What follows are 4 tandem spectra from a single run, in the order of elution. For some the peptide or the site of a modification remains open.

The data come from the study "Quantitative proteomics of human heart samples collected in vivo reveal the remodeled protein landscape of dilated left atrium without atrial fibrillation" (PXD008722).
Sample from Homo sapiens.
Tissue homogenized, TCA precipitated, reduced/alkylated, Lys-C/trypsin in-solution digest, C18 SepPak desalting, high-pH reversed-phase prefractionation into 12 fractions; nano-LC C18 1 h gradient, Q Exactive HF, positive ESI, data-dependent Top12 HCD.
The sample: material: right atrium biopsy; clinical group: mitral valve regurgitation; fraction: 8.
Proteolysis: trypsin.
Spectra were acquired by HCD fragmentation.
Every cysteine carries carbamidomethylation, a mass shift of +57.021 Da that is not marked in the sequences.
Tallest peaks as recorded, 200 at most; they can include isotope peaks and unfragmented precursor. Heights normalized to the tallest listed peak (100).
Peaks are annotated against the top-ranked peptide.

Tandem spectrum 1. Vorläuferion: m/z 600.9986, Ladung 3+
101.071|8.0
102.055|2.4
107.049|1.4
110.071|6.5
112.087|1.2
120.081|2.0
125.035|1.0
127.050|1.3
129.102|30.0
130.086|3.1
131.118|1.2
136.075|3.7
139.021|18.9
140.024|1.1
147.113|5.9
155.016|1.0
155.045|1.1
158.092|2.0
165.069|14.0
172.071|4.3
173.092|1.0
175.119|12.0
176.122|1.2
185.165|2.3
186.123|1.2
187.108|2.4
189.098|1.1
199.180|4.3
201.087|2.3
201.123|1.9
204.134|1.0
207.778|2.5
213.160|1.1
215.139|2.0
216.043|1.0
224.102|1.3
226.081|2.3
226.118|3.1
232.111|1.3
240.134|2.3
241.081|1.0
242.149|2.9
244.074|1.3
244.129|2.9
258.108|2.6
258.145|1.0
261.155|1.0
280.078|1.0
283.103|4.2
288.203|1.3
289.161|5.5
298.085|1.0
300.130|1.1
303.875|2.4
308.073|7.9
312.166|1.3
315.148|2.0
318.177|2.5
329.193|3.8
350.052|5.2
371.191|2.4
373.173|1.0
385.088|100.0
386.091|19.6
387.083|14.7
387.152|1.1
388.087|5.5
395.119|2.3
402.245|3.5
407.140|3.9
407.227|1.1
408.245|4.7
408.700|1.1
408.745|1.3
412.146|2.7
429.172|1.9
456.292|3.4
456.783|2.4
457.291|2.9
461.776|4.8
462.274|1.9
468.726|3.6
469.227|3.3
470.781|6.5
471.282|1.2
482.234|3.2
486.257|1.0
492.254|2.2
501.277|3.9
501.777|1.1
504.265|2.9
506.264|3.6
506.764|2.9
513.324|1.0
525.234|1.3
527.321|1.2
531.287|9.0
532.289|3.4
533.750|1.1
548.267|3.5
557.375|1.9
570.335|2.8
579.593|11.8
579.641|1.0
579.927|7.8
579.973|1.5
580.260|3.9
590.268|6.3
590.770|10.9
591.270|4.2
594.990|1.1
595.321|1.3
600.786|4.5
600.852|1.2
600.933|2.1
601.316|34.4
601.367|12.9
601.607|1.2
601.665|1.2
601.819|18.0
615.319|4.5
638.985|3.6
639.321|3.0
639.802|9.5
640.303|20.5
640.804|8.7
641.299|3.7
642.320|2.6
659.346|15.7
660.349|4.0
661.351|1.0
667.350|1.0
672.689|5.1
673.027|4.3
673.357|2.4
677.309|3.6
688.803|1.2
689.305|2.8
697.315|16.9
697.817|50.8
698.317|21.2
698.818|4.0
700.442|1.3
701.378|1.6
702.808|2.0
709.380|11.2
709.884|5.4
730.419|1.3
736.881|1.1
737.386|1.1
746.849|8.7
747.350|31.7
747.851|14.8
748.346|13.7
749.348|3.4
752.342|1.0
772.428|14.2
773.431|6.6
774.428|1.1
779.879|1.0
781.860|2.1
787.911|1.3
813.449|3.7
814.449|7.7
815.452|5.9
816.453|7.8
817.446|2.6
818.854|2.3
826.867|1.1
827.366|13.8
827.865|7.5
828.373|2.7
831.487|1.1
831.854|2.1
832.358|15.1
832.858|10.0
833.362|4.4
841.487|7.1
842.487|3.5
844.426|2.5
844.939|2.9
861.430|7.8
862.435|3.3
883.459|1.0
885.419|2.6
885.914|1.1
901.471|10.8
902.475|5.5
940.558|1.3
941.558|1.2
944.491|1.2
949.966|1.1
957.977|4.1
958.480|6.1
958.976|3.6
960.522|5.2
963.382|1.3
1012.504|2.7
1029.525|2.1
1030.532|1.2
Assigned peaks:
ion	m/z
Imm-E	102.055
Imm-R-NH3	112.087
y_1-H2O	129.102
y_1-NH3	130.086
y_1	147.113
y_2-H2O	186.123
y_2-NH3	187.108
a_2	199.180
y_2	204.134
y_3	318.177
b_9-H2O++	461.776
b_9-H2O++ M+1	462.274
b_9++	470.781
b_9++ M+1	471.282
b_10++	527.321
y_5	548.267
precursor-H2O+++	594.990
precursor-H2O+++ M+1	595.321
y_6	677.309
y_15++	787.911
b_8	841.487
b_8 M+1	842.487
y_8	861.430
y_8 M+1	862.435
b_9	940.558
b_9 M+1	941.558
Matches:
1) ILSREGGKVIAETENGK [90%]
Elemental formula: C76H133N23O27 | Mass error: -0.1 ppm

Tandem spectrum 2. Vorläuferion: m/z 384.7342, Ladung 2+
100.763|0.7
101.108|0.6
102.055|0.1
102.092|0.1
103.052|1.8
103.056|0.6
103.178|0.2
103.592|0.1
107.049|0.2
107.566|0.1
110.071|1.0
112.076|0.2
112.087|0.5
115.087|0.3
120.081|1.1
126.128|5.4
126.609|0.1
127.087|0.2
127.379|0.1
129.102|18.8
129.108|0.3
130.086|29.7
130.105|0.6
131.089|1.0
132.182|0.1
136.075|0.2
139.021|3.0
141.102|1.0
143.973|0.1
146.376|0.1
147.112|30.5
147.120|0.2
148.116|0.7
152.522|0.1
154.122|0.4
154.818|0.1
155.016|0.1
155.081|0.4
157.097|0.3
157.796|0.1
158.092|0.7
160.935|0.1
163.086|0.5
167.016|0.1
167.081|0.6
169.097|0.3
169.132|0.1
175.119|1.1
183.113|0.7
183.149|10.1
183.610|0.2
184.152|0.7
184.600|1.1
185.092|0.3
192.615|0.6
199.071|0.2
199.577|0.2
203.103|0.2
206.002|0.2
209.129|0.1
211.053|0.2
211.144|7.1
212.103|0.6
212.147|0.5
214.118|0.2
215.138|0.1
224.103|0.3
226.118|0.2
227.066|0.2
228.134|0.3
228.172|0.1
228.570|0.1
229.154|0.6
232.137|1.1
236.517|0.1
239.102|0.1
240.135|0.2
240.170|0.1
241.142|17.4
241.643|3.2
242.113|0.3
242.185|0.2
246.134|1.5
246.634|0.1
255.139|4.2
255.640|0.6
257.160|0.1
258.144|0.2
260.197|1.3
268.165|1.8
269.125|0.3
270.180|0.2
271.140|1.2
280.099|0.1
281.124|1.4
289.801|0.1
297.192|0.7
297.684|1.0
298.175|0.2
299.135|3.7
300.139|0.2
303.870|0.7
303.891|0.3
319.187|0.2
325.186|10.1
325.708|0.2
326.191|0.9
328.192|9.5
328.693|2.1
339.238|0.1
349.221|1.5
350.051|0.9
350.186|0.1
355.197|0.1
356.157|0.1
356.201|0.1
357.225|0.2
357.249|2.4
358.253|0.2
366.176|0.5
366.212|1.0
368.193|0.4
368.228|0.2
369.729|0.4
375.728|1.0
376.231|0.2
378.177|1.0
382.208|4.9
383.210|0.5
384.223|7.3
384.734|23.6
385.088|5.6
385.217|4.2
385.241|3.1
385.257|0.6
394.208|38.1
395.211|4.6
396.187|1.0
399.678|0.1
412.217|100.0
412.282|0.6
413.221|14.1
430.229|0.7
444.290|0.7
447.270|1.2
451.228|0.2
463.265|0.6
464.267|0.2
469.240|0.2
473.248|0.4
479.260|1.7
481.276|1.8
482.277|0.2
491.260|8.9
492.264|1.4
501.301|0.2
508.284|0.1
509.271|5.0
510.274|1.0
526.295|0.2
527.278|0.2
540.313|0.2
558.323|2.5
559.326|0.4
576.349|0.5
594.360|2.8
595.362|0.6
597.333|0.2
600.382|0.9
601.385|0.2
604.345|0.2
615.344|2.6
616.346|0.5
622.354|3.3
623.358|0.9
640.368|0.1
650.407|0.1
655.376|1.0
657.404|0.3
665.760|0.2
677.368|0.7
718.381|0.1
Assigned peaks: none made
Matches: no reliable match

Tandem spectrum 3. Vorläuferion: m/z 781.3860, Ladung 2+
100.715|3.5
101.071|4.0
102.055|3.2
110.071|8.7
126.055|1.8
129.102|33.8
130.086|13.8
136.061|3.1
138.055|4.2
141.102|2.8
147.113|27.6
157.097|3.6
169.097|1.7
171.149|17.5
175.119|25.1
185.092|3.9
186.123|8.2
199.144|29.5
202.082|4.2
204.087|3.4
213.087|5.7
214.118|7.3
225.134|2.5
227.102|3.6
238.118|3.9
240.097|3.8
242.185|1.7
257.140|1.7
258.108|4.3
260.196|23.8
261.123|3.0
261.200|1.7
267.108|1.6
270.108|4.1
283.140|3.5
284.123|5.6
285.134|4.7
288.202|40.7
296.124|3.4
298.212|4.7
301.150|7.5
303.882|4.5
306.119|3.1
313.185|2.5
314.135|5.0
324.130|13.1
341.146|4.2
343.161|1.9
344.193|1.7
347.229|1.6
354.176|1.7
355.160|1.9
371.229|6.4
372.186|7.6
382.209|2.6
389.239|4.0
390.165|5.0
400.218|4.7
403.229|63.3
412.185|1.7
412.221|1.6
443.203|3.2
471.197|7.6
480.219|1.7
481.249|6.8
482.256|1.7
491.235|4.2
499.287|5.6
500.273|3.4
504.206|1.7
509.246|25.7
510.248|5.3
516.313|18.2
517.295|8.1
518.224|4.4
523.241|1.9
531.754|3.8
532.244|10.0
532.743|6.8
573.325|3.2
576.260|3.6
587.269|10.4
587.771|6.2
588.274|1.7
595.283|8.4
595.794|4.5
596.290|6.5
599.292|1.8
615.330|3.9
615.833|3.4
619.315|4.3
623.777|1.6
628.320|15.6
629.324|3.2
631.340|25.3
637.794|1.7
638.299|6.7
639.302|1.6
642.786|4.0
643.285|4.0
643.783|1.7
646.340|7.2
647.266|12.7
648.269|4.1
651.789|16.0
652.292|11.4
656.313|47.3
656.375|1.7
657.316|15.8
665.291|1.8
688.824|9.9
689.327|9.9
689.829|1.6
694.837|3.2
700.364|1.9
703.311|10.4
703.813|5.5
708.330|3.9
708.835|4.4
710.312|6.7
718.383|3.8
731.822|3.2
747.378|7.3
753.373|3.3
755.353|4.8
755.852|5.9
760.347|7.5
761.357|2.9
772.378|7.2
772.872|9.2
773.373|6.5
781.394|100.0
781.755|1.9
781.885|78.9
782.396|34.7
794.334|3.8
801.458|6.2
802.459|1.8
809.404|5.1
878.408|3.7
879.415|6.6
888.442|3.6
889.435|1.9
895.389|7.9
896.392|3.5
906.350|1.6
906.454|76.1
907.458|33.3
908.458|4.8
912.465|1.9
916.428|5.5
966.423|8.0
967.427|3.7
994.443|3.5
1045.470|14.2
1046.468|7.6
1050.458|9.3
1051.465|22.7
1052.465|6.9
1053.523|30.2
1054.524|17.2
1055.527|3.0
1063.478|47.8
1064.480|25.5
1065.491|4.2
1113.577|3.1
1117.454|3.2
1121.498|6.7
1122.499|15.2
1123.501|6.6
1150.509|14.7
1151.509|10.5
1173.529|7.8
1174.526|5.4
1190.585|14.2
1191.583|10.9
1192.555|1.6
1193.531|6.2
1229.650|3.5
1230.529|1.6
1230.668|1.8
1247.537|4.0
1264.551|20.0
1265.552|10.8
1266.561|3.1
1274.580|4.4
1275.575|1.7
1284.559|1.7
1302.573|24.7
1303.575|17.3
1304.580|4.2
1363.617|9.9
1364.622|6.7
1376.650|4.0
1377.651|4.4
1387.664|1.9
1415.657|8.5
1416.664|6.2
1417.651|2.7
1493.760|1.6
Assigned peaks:
ion	m/z
Imm-Q	101.071
Imm-E	102.055
Imm-H	110.071
y_1-H2O	129.102
y_1-NH3	130.086
y_1	147.113
b_2-NH3	169.097
b_2	186.123
b_3-H2O	225.134
internal EQ-H2O	240.097
y_2-H2O	242.185
internal HF-CO	257.140
internal EQ	258.108
y_2	260.196
internal PY	261.123
y_2 M+1	261.200
internal EH	267.108
internal HF	285.134
internal GEH-H2O	306.119
internal GEH	324.130
a_4	344.193
b_4-H2O	354.176
b_4-NH3	355.160
y_3-H2O	371.229
b_4	372.186
y_3	389.239
internal PYE	390.165
internal GEHF	471.197
a_5	481.249
a_5 M+1	482.256
b_5-H2O	491.235
y_4-H2O	499.287
y_4-NH3	500.273
b_5	509.246
b_5 M+1	510.248
y_4	517.295
internal PYEQ	518.224
b_9++	523.241
b_10++	587.269
b_10++ M+1	587.771
b_10++ M+2	588.274
y_9++	595.794
a_6	628.320
a_6 M+1	629.324
b_6-H2O	638.299
b_6-H2O M+1	639.302
b_11-H2O++	642.786
b_11-H2O++ M+1	643.285
b_11-H2O++ M+2	643.783
y_5	646.340
internal PYEQE	647.266
internal PYEQE M+1	648.269
b_11++	651.789
b_11++ M+1	652.292
b_6	656.313
b_6 M+1	657.316
y_11++	688.824
y_11++ M+1	689.327
y_11++ M+2	689.829
b_12++	708.330
b_12++ M+1	708.835
b_7	753.373
internal PYEQEI	760.347
internal PYEQEI M+1	761.357
precursor-H2O++	772.378
precursor-NH3++	772.872
precursor-NH3++ M+1	773.373
y_6	809.404
y_7-H2O	888.442
y_7-NH3	889.435
y_7	906.454
y_7 M+1	907.458
y_7 M+2	908.458
b_8	916.428
b_9	1045.470
b_9 M+1	1046.468
y_8	1053.523
y_8 M+1	1054.524
y_8 M+2	1055.527
b_10	1173.529
b_10 M+1	1174.526
y_9	1190.585
y_9 M+1	1191.583
a_11	1274.580
a_11 M+1	1275.575
b_11-H2O	1284.559
b_11	1302.573
b_11 M+1	1303.575
b_11 M+2	1304.580
y_11	1376.650
y_11 M+1	1377.651
a_12	1387.664
b_12	1415.657
b_12 M+1	1416.664
Matches:
1) GKGEHFPYEQEIK [99%]
Elemental formula: C71H104N18O22 | Mass error: +0.1 ppm
Probably co-isolated: VGPDAAGDCVTAASGGR [z=2] - b_2 157.097, y_1 175.119, y_7 619.315, y_8 718.383, y_9 878.408, y_11 1050.458, y_12 1121.498

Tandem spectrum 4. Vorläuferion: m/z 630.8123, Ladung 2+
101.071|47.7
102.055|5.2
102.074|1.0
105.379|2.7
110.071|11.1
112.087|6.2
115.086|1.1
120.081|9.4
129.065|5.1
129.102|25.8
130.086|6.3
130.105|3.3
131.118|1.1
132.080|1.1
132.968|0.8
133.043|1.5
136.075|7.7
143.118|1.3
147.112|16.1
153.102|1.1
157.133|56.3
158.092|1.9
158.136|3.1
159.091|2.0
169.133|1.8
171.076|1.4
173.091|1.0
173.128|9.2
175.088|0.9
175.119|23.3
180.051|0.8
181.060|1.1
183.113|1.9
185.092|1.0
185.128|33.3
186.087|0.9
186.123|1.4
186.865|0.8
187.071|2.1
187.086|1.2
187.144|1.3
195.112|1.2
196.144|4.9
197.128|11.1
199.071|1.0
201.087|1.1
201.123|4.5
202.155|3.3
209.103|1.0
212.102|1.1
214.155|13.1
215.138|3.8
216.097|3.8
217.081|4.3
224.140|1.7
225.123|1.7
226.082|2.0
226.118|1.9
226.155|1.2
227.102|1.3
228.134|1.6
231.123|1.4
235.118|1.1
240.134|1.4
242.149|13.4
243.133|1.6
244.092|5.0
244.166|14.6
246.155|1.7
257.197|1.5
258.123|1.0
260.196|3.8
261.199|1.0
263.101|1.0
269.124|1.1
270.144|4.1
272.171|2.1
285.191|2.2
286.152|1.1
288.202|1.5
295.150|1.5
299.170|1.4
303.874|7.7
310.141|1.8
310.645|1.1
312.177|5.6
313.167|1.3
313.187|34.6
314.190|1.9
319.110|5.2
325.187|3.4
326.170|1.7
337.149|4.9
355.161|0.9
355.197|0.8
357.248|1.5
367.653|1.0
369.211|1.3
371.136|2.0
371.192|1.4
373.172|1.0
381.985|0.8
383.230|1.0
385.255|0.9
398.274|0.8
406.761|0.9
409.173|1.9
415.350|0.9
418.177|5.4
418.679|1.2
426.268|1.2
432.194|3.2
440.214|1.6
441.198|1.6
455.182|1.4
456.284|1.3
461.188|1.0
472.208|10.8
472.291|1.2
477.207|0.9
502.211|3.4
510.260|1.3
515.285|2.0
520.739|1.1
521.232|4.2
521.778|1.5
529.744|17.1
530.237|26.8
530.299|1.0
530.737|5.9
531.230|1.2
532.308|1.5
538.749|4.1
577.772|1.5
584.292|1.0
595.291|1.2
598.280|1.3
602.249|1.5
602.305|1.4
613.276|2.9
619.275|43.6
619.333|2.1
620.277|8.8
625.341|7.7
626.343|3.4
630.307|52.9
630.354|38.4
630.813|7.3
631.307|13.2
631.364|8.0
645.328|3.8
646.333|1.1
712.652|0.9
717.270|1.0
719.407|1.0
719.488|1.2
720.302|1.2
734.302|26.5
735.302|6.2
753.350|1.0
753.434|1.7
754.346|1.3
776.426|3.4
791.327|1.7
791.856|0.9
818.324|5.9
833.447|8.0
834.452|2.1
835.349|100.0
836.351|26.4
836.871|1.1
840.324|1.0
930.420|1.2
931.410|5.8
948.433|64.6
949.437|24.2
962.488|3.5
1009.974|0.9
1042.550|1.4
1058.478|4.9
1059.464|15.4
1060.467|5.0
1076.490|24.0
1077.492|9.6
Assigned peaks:
ion	m/z
Imm-Q	101.071
Imm-Q M+1	102.074
Imm-H	110.071
Imm-R-NH3	112.087
Imm-F	120.081
Imm-C(cam)	133.043
a_2	157.133
y_1-NH3	158.092
a_2 M+1	158.136
y_1	175.119
b_2	185.128
internal IT-CO	187.144
internal IT-H2O	197.128
internal TD-H2O	199.071
internal LQ-CO	214.155
internal IT	215.138
internal TD	217.081
internal LQ	242.149
internal DF	263.101
a_3	285.191
y_2-NH3	295.150
y_2	312.177
b_3	313.187
b_3 M+1	314.190
y_5++	367.653
a_4	398.274
y_6-H2O++	409.173
y_6++	418.177
y_6++ M+1	418.679
b_4	426.268
y_3-NH3	455.182
internal LQIT	456.284
y_3	472.208
y_8-H2O++	529.744
y_8-NH3++	530.237
y_8-NH3++ M+1	530.737
y_8++	538.749
y_9++	595.291
y_4-NH3	602.249
y_4	619.275
y_4 M+1	620.277
precursor++	630.813
y_5-NH3	717.270
y_5	734.302
y_5 M+1	735.302
y_6-NH3	818.324
y_6	835.349
y_6 M+1	836.351
y_7-H2O	930.420
y_7-NH3	931.410
y_7	948.433
y_7 M+1	949.437
y_8-H2O	1058.478
y_8-NH3	1059.464
y_8-NH3 M+1	1060.467
y_8	1076.490
y_8 M+1	1077.492
Matches:
1) ALQITDFCHR [99%]
Elemental formula: C54H85N17O16S | Mass error: +1.6 ppm
Probably co-isolated: ALNEGGFQSIPK [z=2] - y_1 147.112, y_2 244.166, b_3 299.170, y_3 357.248, y_6 719.407, y_7 776.426, y_8 833.447, y_9 962.488